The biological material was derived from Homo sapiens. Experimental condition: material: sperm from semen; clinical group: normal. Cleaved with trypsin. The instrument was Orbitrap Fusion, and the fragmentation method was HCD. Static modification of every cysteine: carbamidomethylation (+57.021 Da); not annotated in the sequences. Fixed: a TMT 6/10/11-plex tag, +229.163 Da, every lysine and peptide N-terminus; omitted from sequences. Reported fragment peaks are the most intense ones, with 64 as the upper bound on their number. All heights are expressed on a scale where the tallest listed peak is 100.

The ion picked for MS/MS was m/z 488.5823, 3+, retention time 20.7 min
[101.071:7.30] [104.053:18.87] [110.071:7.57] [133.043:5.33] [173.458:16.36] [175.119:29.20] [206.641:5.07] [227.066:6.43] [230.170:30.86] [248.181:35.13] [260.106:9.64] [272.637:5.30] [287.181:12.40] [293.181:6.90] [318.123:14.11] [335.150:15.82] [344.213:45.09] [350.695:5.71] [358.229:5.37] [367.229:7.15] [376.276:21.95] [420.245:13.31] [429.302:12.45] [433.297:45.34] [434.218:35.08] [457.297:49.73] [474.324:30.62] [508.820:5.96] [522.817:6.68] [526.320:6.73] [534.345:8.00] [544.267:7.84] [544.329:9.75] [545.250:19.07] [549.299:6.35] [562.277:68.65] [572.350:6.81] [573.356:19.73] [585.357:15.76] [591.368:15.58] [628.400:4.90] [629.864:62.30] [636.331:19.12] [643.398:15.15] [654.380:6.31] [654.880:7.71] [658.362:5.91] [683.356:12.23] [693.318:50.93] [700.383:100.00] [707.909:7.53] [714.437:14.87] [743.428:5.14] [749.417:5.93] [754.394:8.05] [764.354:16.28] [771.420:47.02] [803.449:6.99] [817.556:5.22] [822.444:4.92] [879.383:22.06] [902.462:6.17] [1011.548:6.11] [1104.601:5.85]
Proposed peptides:
  NLQDAMQVCR	99%
Modifications: only the fixed ones | Chemical formula: C56[13C]4H103N18[15N]O19S2 | Monoisotopic mass: 1462.7224 Da | Error: +1.9 ppm | Share of listed intensity explained: 57% | Cleavages seen: 9 of 9 | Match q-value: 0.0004 | Source protein: T-complex protein 1 subunit gamma (CCT3, P49368) | Position in protein: 390-399 | Species: Homo sapiens | Neutral mass: 1462.725 Da | Order not shown by the fragments: none
Marked peaks: 175.12: y1+, 335.15: y2+, 434.22: y3+, 562.28: y4+, 693.32: y5+, 764.35: y6+, 879.38: y7+, 344.21: b1+, 457.30: b2+, 585.36: b3+, 700.38: b4+, 771.42: b5+, 902.46: b6+, 318.12: y2-NH3+, 544.27: y4-H2O+, 545.25: y4-NH3+, 683.36: b4-NH3+, 754.39: b5-NH3+, 429.30: a2+, 743.43: a5+, 260.11: internal MQ, 101.07: imm Q, 104.05: imm M, 133.04: imm C(cam), 230.17: tag ion